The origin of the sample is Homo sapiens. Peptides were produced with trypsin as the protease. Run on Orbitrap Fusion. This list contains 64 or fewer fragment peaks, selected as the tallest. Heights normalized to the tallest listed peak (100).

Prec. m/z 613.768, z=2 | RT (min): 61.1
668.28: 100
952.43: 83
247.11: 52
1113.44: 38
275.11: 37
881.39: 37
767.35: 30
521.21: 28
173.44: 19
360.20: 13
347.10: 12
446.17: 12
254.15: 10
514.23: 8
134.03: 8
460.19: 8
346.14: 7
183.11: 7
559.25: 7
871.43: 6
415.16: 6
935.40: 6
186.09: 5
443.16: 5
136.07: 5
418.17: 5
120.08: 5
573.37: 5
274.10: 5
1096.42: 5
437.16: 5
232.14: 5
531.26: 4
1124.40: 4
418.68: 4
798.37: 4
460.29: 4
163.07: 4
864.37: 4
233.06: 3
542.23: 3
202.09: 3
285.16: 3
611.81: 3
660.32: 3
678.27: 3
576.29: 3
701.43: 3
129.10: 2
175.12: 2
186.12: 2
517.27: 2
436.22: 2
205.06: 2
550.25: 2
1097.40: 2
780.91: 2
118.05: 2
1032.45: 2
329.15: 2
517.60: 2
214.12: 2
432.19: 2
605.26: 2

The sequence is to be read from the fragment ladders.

For the precursor at m/z 613.768 in charge state 2+, the neutral mass is 1225.521 Da.

Take water plus a proton (19.018) as the start and read the y series from the C-terminus:
y1 175.12: +156.10 = R
y2 232.14: +57.02 = G
y? 360.20: +128.06 = a gap (could be Q, or A + G, in either order)
y? 521.21: +161.01 = C(+58.01)
y? 668.28: +147.07 = F
y? 767.35: +99.07 = V
y? 881.39: +114.04 = N
y? 952.43: +71.04 = A
y? 1113.44: +161.01 = C(+58.01)
Mass difference, last y ion to MH+: 113.09 = L/I

With a proton (1.007) as the starting point, the b ladder from the N-terminus reads:
b2 275.11: +274.10 = a gap (could be C(+58.01) + L/I, or H + H, in either order)
b3 346.14: +71.03 = A
b4 460.19: +114.05 = N
b5 559.25: +99.06 = V

These singly charged ions give only part of the sequence: LC[Carboxymethyl]ANVFC[Carboxymethyl][128.06 Da]GR. I and L are not distinguished.

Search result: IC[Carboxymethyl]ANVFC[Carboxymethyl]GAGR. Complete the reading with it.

128.06 = GA (calculated 128.059)
Its calculated mass is 1225.522 Da, and the precursor gives 1225.521.

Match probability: 99%
Marked peaks: 668.28 [y6] | 952.43 [y9] | 247.11 [a2] | 1113.44 [y10] | 275.11 [b2] | 881.39 [y8] | 767.35 [y7] | 521.21 [y5] | 360.20 [y4] | 347.10 [C[Carboxymethyl]AN internal] | 446.17 [C[Carboxymethyl]ANV internal] | 460.19 [b4] | 346.14 [b3] | 559.25 [b5] | 935.40 [y9-17] | 186.09 [AN internal] | 443.16 [b4-17] | 120.08 [imm(F)] | 1096.42 [y10-17] | 232.14 [y2] | 531.26 [a5] | 864.37 [y8-17] | 233.06 [C[Carboxymethyl]A internal] | 542.23 [b5-17] | 285.16 [ANV internal] | 175.12 [y1] | 186.12 [NV-28 internal] | 205.06 [C[Carboxymethyl]A-28 internal] | 214.12 [NV internal] | 605.26 [p-17^2]